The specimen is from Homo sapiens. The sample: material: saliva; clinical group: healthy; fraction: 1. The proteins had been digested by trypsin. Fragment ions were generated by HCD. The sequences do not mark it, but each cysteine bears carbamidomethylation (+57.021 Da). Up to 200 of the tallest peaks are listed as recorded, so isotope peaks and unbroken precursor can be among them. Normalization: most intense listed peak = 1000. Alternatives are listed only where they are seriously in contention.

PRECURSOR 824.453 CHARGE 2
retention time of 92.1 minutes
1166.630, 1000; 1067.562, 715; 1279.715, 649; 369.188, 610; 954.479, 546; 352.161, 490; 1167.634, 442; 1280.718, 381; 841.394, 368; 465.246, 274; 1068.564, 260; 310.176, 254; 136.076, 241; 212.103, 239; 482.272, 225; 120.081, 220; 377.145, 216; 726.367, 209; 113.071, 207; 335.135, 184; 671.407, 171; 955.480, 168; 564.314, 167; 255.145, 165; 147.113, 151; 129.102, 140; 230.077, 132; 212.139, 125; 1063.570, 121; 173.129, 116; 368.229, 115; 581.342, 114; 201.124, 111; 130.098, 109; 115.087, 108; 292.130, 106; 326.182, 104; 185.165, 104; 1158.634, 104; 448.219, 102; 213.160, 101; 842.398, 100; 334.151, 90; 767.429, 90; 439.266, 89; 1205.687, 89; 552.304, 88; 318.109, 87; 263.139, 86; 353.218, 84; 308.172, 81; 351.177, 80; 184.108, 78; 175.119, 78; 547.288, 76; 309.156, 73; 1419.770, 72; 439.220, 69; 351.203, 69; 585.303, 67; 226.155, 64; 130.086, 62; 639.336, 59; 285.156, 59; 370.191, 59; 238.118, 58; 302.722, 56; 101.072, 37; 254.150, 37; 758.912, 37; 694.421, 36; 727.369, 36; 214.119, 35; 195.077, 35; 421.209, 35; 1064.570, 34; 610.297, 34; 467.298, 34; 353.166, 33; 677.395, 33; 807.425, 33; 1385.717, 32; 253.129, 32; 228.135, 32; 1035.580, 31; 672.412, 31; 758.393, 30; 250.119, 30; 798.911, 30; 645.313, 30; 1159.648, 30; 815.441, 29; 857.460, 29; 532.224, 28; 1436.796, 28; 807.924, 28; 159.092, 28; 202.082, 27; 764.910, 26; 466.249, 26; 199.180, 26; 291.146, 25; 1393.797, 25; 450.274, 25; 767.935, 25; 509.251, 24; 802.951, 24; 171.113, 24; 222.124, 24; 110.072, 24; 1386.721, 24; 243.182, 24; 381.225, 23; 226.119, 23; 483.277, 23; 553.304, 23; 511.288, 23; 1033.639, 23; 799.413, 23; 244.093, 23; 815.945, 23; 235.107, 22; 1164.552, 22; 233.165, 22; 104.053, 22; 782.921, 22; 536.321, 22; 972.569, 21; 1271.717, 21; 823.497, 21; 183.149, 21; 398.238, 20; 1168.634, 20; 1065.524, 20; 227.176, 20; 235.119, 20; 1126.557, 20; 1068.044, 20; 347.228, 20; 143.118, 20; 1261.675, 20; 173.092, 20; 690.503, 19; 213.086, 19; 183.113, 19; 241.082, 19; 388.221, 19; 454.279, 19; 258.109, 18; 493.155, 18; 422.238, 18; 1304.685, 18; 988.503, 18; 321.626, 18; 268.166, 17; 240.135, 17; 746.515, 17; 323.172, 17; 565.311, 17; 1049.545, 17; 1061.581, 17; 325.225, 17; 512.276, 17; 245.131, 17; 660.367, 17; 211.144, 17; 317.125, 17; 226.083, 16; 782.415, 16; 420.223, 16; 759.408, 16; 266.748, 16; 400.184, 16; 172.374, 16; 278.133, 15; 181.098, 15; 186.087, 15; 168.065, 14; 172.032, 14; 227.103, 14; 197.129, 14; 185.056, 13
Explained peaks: 129.102 -> y1-H2O+, 130.086 -> y1-NH3+, 136.076 -> imm Y, 147.113 -> y1+, 173.129 -> int SL-CO, 183.113 -> int SL-H2O, 184.108 -> a2+, 185.165 -> int IV-CO, 195.077 -> b2-NH3+, 199.180 -> int LL-CO, 201.124 -> int SL, 212.103 -> b2+, 213.160 -> int IV, 227.176 -> int LL, 255.145 -> int PR[Deamidated], 310.176 -> y2+, 351.177 -> b3-H2O+, 352.161 -> b3-NH3+, 353.166 -> b3-NH3+ isotope, 368.229 -> int PR[Deamidated]I, 369.188 -> b3+, 370.191 -> b3+ isotope, 421.209 -> y3-H2O+, 439.220 -> y3+, 454.279 -> a4+, 465.246 -> b4-NH3+, 466.249 -> b4-NH3+ isotope, 467.298 -> int PR[Deamidated]IV, 482.272 -> b4+, 483.277 -> b4+ isotope, 552.304 -> y4+, 553.304 -> y4+ isotope, 564.314 -> b5-NH3+, 581.342 -> b5+, 639.336 -> y5+, 677.395 -> b6-NH3+, 694.421 -> b6+, 726.367 -> y6+, 727.369 -> y6+ isotope, 758.912 -> y13-NH3++, 759.408 -> y13-NH3++ isotope, 767.429 -> y13++, 767.935 -> y13++ isotope, 815.441 -> parent-H2O++, 815.945 -> parent-H2O++ isotope, 841.394 -> y7+, 842.398 -> y7+ isotope, 954.479 -> y8+, 955.480 -> y8+ isotope, 1049.545 -> y9-H2O+, 1067.562 -> y9+, 1068.564 -> y9+ isotope, 1166.630 -> y10+, 1167.634 -> y10+ isotope, 1168.634 -> y10+ 2nd isotope, 1279.715 -> y11+, 1280.718 -> y11+ isotope, 1419.770 -> y12-NH3+, 1436.796 -> y12+
Plausible peptides:
1. NPR[Deamidated]IVLLDSSLEYK - firm
Formula: C74H122N18O24 | Calculated monoisotopic mass: 1646.8879 Da | Bond coverage: 13 of 13 | Source protein: T-complex protein 1 subunit gamma (CCT3, P49368) | Residues: 235-248 | Organism: Homo sapiens | Neutral mass: 1646.891 Da